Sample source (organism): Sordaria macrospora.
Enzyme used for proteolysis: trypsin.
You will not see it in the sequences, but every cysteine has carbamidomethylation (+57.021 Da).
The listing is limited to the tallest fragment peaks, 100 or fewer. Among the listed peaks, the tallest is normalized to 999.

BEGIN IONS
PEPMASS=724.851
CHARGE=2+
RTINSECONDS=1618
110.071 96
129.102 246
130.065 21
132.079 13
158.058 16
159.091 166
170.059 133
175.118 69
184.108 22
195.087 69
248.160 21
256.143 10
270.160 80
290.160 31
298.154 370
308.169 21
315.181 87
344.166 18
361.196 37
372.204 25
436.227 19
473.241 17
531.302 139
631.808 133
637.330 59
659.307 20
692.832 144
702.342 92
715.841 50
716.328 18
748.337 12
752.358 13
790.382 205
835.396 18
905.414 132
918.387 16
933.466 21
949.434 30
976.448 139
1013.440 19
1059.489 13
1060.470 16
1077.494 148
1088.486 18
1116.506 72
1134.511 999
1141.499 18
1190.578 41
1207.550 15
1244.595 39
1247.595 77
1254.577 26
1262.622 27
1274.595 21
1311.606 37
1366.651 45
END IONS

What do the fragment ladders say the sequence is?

The precursor ion (m/z 724.851, charge 2+) has a neutral mass of 1447.687 Da.

For the y series, read from the C-terminus and start from water plus a proton (19.018):
y1 175.118: +156.100 = R
y2 361.196: +186.078 = W
y4 531.302: +170.106 = possibly A + V, or G + L/I
y 790.382: +259.080 = possibly C(+57.02) + V, or M + Q
y 905.414: +115.032 = D
y 976.448: +71.034 = A
y 1077.494: +101.046 = T
y 1134.511: +57.017 = G
y 1262.622: +128.111 = K
Between the last y ion and the whole peptide (MH+): 186.07 = W

b series read N-terminus first; origin at a proton (1.007):
b2 315.181: +314.174 = possibly K + W
b3 372.204: +57.023 = G
b 659.307: +287.103 = a gap of unknown composition
b 918.387: +259.080 = possibly C(+57.02) + V, or M + Q
b 1088.486: +170.099 = possibly A + V, or G + L/I
Taking water and the last b ion from MH+ leaves 342.20 = possibly R + W

Result: WKGTAD{259.080}{170.099}WR, incomplete where a mass is shown.

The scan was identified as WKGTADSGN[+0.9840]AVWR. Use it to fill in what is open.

SGN[+0.9840] accounts for the 259.080 gap (calc. 259.080).
AV accounts for the 170.099 gap (calc. 170.106).
Its calculated mass is 1447.684 Da, and the precursor gives 1447.687.

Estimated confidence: near certain
Peaks accounted for:
  159.091 W immonium
  175.118 y1
  298.154 b2-NH3
  315.181 b2
  344.166 y2-NH3
  361.196 y2
  372.204 b3
  531.302 y4
  631.808 y12 2+
  659.307 b6
  715.841 precursor-H2O 2+
  716.328 precursor-NH3 2+
  790.382 y7
  905.414 y8
  918.387 b9
  976.448 y9
  1059.489 y10-H2O
  1060.470 y10-NH3
  1077.494 y10
  1088.486 b11
  1116.506 y11-H2O
  1134.511 y11
  1244.595 y12-H2O
  1262.622 y12
  1274.595 b12